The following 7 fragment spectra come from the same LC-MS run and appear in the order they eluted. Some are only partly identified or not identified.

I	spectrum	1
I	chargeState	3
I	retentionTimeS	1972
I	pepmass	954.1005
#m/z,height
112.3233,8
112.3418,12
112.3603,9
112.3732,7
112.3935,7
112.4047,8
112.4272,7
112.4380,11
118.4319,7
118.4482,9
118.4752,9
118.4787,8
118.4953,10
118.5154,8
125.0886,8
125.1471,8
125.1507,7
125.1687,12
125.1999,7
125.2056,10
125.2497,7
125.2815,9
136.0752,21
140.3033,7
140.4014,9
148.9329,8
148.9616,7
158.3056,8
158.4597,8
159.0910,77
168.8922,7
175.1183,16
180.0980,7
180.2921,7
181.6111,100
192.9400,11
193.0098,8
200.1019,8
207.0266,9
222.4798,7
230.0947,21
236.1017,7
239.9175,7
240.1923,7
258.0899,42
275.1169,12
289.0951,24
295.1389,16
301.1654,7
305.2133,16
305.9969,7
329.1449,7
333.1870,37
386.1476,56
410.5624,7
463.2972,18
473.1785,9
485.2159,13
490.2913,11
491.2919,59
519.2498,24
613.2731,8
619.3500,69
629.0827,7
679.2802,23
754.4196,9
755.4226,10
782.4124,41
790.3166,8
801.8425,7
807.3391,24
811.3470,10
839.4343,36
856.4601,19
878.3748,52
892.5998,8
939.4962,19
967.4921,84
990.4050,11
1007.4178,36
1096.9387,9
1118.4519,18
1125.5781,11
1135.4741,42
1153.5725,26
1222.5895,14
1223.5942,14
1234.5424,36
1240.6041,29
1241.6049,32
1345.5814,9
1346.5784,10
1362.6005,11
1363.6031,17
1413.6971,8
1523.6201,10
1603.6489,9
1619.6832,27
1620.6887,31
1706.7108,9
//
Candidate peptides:
  [TMTpro]-WQYGQWSPC[Carbamidomethyl]QVQEAQC[Carbamidomethyl]GEGTR via the M+1 peak 99%
Modifications: a TMTpro tag on the N-terminus, carbamidomethylation on C9 and carbamidomethylation on C16 | Theoretical neutral mass: 2858.2825 Da | Bond coverage: 17 of 20 | Organism: Homo sapiens | Stretches of unproven order: P8-C9, G17-E18, G19-T20
Fragment annotation:
136.0752 immonium Y
159.0910 immonium W
175.1183 y1
200.1019 internal AQ
230.0947 internal PC[Carbamidomethyl]-CO
258.0899 internal PC[Carbamidomethyl]
289.0951 internal C[Carbamidomethyl]Q
305.2133 intact tag
329.1449 internal QEA
333.1870 y3
386.1476 internal PC[Carbamidomethyl]Q
463.2972 a1
473.1785 internal SPC[Carbamidomethyl]Q
485.2159 internal PC[Carbamidomethyl]QV
491.2919 b1
519.2498 y5
613.2731 internal PC[Carbamidomethyl]QVQ
619.3500 b2
679.2802 y6
754.4196 a3
755.4226 a3 isotope
782.4124 b3
790.3166 y7-NH3
807.3391 y7
839.4343 b4
878.3748 y8
939.4962 a5
967.4921 b5
1007.4178 y9
1118.4519 y10-NH3
1125.5781 a6
1135.4741 y10
1153.5725 b6
1222.5895 b7-H2O
1223.5942 b7-H2O isotope
1234.5424 y11
1240.6041 b7
1241.6049 b7 isotope
1345.5814 y12-NH3
1346.5784 y12-NH3 isotope
1362.6005 y12
1363.6031 y12 isotope
1619.6832 y14
1620.6887 y14 isotope
1706.7108 y15

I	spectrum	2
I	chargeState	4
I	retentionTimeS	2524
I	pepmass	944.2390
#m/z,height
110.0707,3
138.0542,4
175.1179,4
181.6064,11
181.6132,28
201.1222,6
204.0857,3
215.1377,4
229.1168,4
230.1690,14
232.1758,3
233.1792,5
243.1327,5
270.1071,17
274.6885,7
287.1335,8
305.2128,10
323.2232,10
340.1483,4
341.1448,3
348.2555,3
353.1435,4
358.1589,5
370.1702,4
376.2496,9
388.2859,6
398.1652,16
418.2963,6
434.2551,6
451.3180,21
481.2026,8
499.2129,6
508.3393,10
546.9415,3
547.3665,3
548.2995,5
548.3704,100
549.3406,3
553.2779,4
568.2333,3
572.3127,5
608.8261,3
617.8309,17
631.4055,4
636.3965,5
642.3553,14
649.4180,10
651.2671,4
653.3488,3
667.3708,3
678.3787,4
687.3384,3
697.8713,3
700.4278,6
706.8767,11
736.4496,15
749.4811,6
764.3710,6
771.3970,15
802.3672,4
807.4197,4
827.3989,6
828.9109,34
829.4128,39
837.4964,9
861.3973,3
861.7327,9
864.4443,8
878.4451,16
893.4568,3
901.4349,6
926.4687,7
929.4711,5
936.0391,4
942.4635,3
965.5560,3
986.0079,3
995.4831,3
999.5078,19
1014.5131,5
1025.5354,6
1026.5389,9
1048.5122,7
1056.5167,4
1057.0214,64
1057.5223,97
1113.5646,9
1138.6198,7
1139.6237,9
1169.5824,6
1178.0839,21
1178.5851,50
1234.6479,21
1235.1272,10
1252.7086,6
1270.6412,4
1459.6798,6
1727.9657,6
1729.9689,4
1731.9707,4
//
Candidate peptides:
  [TMTpro]-ENSESK[TMTpro]EEDVEIDIELAPGDQTSTPK[TMTpro] via the M+1 peak 99%
Modifications: a TMTpro tag on the N-terminus, a TMTpro tag on K6 and a TMTpro tag on K26 | Theoretical neutral mass: 3771.9360 Da | Bond coverage: 20 of 25 | Organism: Homo sapiens | Stretches of unproven order: S3-E4, S5-K6, E11-I12, P18-D20
Fragment annotation:
201.1222 internal VE-CO
215.1377 internal EI-CO
229.1168 internal VE
243.1327 internal EI
270.1071 internal PGD
274.6885 y2^2
305.2128 intact tag
340.1483 internal EID-H2O
341.1448 internal APGD
358.1589 internal EID
398.1652 internal PGDQ
434.2551 b1
451.3180 y1
499.2129 internal PGDQT
548.2995 b2
548.3704 y2
608.8261 y9-H2O^2
617.8309 y9^2
631.4055 y3-H2O
642.3553 b6^2
649.4180 y3
653.3488 y10^2
697.8713 b7-H2O^2
706.8767 b7^2
736.4496 y4
764.3710 b4
771.3970 b8^2
828.9109 b9^2
829.4128 b9^2 isotope
837.4964 y5
878.4451 b10^2
965.5560 y6
999.5078 b12^2
1048.5122 b13-NH3^2
1057.0214 b13^2
1057.5223 b13^2 isotope
1113.5646 b14^2
1178.0839 b15^2
1178.5851 b15^2 isotope
1234.6479 y9

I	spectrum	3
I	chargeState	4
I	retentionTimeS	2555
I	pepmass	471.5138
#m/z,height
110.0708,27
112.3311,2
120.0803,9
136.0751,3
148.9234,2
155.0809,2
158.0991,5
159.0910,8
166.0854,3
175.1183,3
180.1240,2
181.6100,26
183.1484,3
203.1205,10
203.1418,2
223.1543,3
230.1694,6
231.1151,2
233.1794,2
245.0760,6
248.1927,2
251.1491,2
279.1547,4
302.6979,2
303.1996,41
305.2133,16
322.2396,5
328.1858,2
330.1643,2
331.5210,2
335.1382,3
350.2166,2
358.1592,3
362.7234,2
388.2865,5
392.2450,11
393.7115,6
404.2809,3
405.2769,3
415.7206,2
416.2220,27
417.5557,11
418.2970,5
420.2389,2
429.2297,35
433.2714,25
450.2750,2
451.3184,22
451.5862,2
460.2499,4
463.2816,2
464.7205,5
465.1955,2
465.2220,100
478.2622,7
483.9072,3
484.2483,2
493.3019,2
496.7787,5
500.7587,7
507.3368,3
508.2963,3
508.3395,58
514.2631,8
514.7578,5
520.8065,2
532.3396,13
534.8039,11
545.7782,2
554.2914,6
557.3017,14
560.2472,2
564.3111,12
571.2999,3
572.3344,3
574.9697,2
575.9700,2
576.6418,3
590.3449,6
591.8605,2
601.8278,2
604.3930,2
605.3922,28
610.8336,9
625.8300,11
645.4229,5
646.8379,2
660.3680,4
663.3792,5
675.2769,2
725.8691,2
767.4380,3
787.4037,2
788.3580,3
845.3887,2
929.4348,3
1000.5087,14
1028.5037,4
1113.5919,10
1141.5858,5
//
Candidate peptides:
  [TMTpro]-QMVIDVLHPGK[TMTpro] and a calcium ion in place of two protons (+37.947 Da), position not fixed by the fragments 90%
Organism: Homo sapiens
Fragment annotation:
110.0708 immonium H
303.1996 y3^2
305.2133 intact tag
350.2166 internal VLH
405.2769 a1
433.2714 b1
451.3184 y1
508.3395 y2
545.7782 y7-NH3^2
554.2914 y7^2
564.3111 b2
601.8278 y8-H2O^2
605.3922 y3
610.8336 y8^2
660.3680 y9^2
663.3792 b3
929.4348 b5
1000.5087 a6
1028.5037 b6
1113.5919 a7
1141.5858 b7

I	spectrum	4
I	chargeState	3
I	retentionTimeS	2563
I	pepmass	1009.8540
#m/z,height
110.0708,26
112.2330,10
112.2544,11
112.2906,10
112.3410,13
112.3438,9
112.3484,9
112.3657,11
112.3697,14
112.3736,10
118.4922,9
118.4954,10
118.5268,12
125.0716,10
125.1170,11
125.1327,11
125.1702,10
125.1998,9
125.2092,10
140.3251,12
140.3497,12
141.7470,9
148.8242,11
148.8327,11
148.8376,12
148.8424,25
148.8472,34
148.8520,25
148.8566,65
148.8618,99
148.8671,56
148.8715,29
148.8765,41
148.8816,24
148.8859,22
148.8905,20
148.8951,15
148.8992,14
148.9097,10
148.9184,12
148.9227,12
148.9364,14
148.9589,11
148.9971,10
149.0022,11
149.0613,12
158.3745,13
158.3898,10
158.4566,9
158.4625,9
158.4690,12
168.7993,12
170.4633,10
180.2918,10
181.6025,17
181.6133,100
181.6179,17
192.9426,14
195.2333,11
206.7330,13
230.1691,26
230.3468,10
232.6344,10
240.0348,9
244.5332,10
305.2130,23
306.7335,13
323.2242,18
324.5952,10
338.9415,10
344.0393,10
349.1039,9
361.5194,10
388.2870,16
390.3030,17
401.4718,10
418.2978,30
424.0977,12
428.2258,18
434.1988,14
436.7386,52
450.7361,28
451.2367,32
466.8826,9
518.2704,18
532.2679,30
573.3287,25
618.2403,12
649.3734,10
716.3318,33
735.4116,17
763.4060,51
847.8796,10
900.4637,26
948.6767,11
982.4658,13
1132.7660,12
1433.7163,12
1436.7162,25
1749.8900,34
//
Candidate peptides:
  [TMTpro]-IC[Carbamidomethyl]ANHYITPMMELK[TMTpro]PNAGSDR via the M+1 peak 90%
Modifications: a TMTpro tag on the N-terminus, carbamidomethylation on C2 and a TMTpro tag on K14 | Theoretical neutral mass: 3025.5433 Da | Bond coverage: 7 of 20 | Organism: Homo sapiens | Stretches of unproven order: C2-N4, I7-T8, P9-K14, P15-A17, G18-R21
Fragment annotation:
110.0708 immonium H
305.2130 intact tag
390.3030 a1
418.2978 b1
434.1988 y4
450.7361 b5^2
451.2367 b5^2 isotope
532.2679 b6^2
716.3318 y7
735.4116 a4
763.4060 b4
900.4637 b5
1749.8900 y13

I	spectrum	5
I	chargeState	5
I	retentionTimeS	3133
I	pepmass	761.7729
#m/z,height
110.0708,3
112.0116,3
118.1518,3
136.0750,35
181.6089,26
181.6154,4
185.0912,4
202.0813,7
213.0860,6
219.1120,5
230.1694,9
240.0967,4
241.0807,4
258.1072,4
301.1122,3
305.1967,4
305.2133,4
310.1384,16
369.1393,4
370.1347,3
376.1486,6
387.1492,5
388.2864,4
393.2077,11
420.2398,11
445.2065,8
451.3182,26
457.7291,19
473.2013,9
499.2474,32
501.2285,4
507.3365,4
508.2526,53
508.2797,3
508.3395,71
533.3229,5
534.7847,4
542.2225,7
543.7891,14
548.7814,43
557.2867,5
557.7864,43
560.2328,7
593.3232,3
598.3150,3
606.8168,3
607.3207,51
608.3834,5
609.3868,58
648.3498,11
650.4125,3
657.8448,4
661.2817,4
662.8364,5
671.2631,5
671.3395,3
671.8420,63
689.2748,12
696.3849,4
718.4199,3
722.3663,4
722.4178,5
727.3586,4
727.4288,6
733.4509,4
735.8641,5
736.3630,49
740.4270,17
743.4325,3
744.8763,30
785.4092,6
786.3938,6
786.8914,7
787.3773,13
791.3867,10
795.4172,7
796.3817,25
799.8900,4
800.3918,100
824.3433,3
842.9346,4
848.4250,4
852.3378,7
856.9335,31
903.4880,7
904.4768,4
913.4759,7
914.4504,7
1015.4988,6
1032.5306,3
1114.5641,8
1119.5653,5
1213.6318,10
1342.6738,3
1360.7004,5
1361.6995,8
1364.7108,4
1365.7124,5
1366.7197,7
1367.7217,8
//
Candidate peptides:
  [TMTpro]-DIDHETVVEEQIIGENSPPDYSEYMTGK[TMTpro] via the M+1 peak 95%
Modifications: a TMTpro tag on the N-terminus and a TMTpro tag on K28 | Theoretical neutral mass: 3802.8381 Da | Bond coverage: 21 of 27 | Organism: Homo sapiens | Stretches of unproven order: G14-S17, P18-Y21
Fragment annotation:
110.0708 immonium H
136.0750 immonium Y
185.0912 internal SP
202.0813 internal NS
213.0860 internal PD
240.0967 internal EQ-H2O
258.1072 internal EQ
301.1122 internal GEN
305.1967 y3^2
305.2133 intact tag
310.1384 internal PPD
369.1393 internal EEQ-H2O
376.1486 internal PDY
387.1492 internal EEQ
393.2077 b4^2
420.2398 b1
451.3182 y1
457.7291 b5^2
473.2013 internal PPDY
499.2474 b6-H2O^2
508.2526 b6^2
508.3395 y2
533.3229 b2
548.7814 b7-H2O^2
557.7864 b7^2
560.2328 internal PPDYS
598.3150 b8-H2O^2
607.3207 b8^2
609.3868 y3
648.3498 b3
662.8364 b9-H2O^2
671.8420 b9^2
689.2748 internal PPDYSE
722.4178 y4-H2O
727.3586 b10-H2O^2
736.3630 b10^2
740.4270 y4
785.4092 b4
787.3773 y11-H2O^2
791.3867 b11-H2O^2
796.3817 y11^2
800.3918 b11^2
848.4250 b12-NH3^2
856.9335 b12^2
903.4880 y5
904.4768 b13-H2O^2
913.4759 b13^2
914.4504 b5
1015.4988 b6
1032.5306 y6
1114.5641 b7
1119.5653 y7
1213.6318 b8
1342.6738 b9

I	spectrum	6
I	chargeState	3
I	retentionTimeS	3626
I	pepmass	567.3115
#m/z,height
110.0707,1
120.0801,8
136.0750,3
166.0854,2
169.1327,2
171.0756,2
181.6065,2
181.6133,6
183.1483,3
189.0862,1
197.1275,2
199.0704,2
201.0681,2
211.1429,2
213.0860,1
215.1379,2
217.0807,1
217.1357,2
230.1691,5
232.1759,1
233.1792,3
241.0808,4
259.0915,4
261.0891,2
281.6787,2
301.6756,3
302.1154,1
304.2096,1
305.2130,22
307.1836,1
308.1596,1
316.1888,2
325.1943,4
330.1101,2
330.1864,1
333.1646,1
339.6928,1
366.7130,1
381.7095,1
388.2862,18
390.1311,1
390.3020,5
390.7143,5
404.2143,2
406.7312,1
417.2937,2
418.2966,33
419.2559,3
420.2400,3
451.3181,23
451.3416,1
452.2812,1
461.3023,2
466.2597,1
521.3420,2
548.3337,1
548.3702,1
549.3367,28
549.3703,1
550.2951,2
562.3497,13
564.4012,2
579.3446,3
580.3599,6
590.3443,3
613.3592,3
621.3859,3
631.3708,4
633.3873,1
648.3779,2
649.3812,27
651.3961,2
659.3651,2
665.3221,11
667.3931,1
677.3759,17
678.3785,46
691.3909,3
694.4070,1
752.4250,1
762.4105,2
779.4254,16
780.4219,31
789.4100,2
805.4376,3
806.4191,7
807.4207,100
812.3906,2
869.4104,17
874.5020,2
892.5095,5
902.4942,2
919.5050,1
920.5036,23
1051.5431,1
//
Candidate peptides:
  [TMTpro]-LMEEIMS[Dehydrated]EK[TMTpro] 80%
  [TMTpro]-LMEEIMSE[Dehydrated]K[TMTpro] 10%
Positional isomers that this scan does not fully resolve.
Organism: Homo sapiens
Fragment annotation (first sequence):
171.0756 internal S[Dehydrated]E-CO
199.0704 internal S[Dehydrated]E
201.0681 internal MS[Dehydrated]
241.0808 internal EE-H2O
259.0915 internal EE
261.0891 internal ME
281.6787 y2-H2O^2
305.2130 intact tag
316.1888 y3-H2O^2
325.1943 y3^2
330.1101 internal MS[Dehydrated]E
381.7095 y4-H2O^2
390.1311 internal MEE
390.3020 a1
390.7143 y4^2
418.2966 b1
451.3181 y1
521.3420 a2
549.3367 b2
562.3497 y2-H2O
580.3599 y2
631.3708 y3-H2O
649.3812 y3
678.3785 b3
762.4105 y4-H2O
779.4254 a4
780.4219 y4
789.4100 b4-H2O
807.4207 b4
892.5095 a5
902.4942 b5-H2O
920.5036 b5
1051.5431 b6

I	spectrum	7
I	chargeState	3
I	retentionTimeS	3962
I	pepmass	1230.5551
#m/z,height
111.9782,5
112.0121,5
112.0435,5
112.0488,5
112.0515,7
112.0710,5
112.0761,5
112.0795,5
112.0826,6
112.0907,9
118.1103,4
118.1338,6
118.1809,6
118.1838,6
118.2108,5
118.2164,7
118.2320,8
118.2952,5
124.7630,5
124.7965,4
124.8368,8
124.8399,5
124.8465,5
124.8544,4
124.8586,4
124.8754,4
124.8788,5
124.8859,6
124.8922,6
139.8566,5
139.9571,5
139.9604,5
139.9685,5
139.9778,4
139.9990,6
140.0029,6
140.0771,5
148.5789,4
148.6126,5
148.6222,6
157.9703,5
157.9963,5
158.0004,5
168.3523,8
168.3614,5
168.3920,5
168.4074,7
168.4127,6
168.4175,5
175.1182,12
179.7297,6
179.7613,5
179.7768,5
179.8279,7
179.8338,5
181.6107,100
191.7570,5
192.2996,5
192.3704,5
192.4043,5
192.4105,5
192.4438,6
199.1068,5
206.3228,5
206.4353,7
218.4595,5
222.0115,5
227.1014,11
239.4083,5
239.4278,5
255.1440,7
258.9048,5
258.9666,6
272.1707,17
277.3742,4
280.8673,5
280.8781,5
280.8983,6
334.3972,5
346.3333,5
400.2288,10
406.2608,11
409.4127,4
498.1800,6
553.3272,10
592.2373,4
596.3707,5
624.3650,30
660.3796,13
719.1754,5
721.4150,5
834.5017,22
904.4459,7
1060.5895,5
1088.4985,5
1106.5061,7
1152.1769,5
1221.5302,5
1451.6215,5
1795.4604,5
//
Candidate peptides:
  [TMTpro]-TFAPLPEFEQEEDDGEVTEDSDEDFIQPR via the M+1 peak 98%
Modifications: a TMTpro tag on the N-terminus | Theoretical neutral mass: 3687.6549 Da | Bond coverage: 14 of 28 | Organism: Homo sapiens | Stretches of unproven order: P6-E7, F8-V17, T18-E19, S21-D22, E23-D24, F25-I26
Fragment annotation:
175.1182 y1
255.1440 y2-NH3
272.1707 y2
400.2288 y3
406.2608 b1
553.3272 b2
596.3707 a3
624.3650 b3
660.3796 y5
721.4150 b4
834.5017 b5
904.4459 y7
1060.5895 b7
1088.4985 y9-H2O
1106.5061 y9
1221.5302 y10
1451.6215 y12

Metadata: Species sampled: Homo sapiens. Experimental condition: material: Merkel cell carcinoma cells. Proteolysis was carried out with trypsin. Instrument and fragmentation method: Orbitrap Eclipse, HCD.